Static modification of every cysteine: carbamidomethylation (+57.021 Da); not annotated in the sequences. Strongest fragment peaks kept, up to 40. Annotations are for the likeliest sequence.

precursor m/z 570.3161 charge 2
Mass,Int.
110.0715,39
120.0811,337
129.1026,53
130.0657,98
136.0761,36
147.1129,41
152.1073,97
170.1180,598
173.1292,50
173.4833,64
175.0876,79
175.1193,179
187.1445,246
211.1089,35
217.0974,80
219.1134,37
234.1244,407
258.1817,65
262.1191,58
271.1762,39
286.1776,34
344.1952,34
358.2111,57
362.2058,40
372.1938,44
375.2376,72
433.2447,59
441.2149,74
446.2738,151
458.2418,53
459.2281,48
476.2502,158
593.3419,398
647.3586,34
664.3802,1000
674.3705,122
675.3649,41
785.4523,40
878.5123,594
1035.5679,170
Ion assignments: 175.1193 y1 | 375.2376 y3 | 446.2738 y4 | 593.3419 y5 | 664.3802 y6 | 878.5123 y7 | 262.1191 b2 | 476.2502 b3 | 271.1762 y2-NH3 | 358.2111 y3-NH3 | 647.3586 y6-NH3 | 458.2418 b3-H2O | 459.2281 b3-NH3 | 234.1244 a2 | 219.1134 int AF | 258.1817 int K[hydroxyisobutyryl]A-CO | 286.1776 int K[hydroxyisobutyryl]A | 362.2058 int FK[hydroxyisobutyryl] | 433.2447 int FK[hydroxyisobutyryl]A | 120.0811 F immonium
Candidate: NFK[hydroxyisobutyryl]AFASLR
P(correct): 0.90
Chemical formula: C53H82N14O14
Theoretical neutral mass: 1138.6135 Da
Precursor error: +3.6 ppm
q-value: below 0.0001
Species: Mus musculus

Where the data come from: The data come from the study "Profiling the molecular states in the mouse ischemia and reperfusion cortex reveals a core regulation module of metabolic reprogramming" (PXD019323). The sample was taken from Mus musculus. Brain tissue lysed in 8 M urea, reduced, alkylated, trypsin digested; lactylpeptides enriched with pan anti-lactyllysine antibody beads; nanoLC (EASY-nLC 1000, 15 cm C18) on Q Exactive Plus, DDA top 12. Cleaved with trypsin. Mass spectrometer Q Exactive Plus, fragmentation HCD.